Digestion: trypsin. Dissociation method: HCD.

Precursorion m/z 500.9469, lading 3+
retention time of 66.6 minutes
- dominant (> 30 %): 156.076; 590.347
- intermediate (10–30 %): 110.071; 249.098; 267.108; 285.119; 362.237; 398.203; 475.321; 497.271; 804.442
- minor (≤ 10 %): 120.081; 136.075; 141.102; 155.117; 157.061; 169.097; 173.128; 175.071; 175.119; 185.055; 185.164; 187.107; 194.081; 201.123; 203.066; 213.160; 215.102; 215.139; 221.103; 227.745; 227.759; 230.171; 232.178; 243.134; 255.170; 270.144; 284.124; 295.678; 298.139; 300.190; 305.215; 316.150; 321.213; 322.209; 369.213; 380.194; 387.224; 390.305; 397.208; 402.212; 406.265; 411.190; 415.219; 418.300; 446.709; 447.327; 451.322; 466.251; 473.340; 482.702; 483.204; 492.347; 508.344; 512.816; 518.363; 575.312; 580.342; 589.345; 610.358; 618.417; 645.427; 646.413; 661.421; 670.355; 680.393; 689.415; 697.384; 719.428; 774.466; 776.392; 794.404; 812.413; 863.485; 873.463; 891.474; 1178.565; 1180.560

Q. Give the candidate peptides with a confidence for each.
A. (+304.21)-GLDVDSLVIEH 0.99

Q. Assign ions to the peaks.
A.
y1: 156.076
y2: 285.119
y3: 398.203
y4: 497.271
y5: 610.358
y6: 697.384
y7: 812.413
b1: 362.237
b2: 475.321
b3: 590.347
b4: 689.415
b5: 804.442
b6: 891.474
y2-H2O: 267.108
y3-H2O: 380.194
y7-H2O: 794.404
b6-H2O: 873.463
a2: 447.327
a4: 661.421
a6: 863.485
int(SL-CO): 173.128
int(DS-CO): 175.071
int(DS-H2O): 185.055
int(LV-CO): 185.164
int(DV-CO): 187.107
int(SL): 201.123
int(DS): 203.066
int(LV): 213.160
int(DV): 215.102
int(IE-CO): 215.139
int(IE): 243.134
int(DSL-H2O): 298.139
int(SLV): 300.190
int(DSL): 316.150
int(VDSL): 415.219
immonium H: 110.071
intact tag: 305.215

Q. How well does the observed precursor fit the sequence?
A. Calc. m/z 500.9458, error +2.2 ppm.

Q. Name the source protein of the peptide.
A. Large ribosomal subunit protein uL22 (RPL17, P18621), residues 106 to 116.